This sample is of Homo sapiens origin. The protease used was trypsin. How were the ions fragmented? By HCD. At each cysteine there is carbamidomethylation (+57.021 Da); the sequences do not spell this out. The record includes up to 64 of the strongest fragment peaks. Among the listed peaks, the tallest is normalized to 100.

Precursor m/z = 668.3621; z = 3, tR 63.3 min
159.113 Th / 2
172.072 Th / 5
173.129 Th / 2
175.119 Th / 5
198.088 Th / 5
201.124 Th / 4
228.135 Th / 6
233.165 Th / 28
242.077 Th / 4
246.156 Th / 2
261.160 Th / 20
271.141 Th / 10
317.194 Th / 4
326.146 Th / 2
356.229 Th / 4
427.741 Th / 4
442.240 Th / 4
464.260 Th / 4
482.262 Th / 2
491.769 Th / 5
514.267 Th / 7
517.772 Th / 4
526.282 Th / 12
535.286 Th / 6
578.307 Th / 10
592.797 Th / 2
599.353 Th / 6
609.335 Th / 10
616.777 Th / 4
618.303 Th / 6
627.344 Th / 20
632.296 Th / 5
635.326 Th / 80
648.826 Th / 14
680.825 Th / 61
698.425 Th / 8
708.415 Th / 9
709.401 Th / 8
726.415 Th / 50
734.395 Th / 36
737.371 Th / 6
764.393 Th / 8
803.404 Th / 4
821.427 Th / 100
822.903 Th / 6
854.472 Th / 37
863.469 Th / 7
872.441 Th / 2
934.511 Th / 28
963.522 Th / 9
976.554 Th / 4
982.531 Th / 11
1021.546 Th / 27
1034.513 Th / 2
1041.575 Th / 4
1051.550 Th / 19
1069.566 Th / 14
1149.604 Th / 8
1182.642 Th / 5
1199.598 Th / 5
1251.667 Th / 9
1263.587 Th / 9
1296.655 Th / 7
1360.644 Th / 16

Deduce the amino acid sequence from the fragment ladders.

The 3+ precursor ion, m/z 668.3621, has neutral mass 2002.064 Da.

Starting from water plus a proton (19.018), the y series reads from the C-terminus:
y1 175.119: +156.101 = R
y2 246.156: +71.037 = A
y3 317.194: +71.038 = A
y4 464.260: +147.066 = F
y5 578.307: +114.047 = N
y6 635.326: +57.019 = G
y7 734.395: +99.069 = V
y8 821.427: +87.032 = S
y9 934.511: +113.084 = L/I
y10 1021.546: +87.035 = S
y11 1149.604: +128.058 = Q
From the final y ion to the full peptide (MH+): 853.47 = a gap that this step does not resolve

For the b series, read from the N-terminus and start from a proton (1.007):
b ion 514.267: +513.260 = a gap that this step does not resolve
b ion 627.344: +113.077 = L/I
b ion 726.415: +99.071 = V
b ion 854.472: +128.057 = Q
b ion 982.531: +128.059 = Q
b ion 1069.566: +87.035 = S
b ion 1182.642: +113.076 = L/I

Putting the steps together: (513.260 Da)LVQQSLSVGNFAAR. This is not a full sequence. L stands for leucine or isoleucine, which have the same mass.

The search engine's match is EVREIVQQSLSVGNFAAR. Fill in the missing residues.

513.260 = EVRE (calculated 513.255)
Calculated mass 2002.060 Da; observed 2002.064 Da.

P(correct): 0.99
Marked peaks:
y1 175.119
y2 246.156
y3 317.194
y4 464.260
y5 578.307
y6 635.326
y7 734.395
y8 821.427
y9 934.511
y10 1021.546
y11 1149.604
b4 514.267
b5 627.344
b6 726.415
b7 854.472
b7++ 427.741
b8 982.531
b8++ 491.769
b9 1069.566
b9++ 535.286
b10 1182.642
y6-NH3 618.303
b5-H2O 609.335
b9-H2O 1051.550
b9-H2O++ 526.282
b11-H2O 1251.667
a2 201.124
a5 599.353
a6 698.425
a9 1041.575
int GN 172.072
int VQ 228.135
int VGN 271.141